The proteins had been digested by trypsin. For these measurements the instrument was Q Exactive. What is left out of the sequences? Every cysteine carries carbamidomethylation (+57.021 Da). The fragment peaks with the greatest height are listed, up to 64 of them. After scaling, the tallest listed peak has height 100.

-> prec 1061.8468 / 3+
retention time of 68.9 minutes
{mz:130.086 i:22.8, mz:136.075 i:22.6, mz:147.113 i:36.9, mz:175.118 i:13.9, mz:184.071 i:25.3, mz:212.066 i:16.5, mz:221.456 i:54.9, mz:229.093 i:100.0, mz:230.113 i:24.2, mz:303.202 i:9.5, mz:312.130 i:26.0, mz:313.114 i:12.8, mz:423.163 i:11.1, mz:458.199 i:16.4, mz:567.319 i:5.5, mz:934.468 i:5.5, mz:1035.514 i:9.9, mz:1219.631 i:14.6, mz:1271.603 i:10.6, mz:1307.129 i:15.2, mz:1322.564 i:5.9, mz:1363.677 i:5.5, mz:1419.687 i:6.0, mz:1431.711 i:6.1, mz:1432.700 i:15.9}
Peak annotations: -
Leading candidate: none found
Observed mass: 3182.519 Da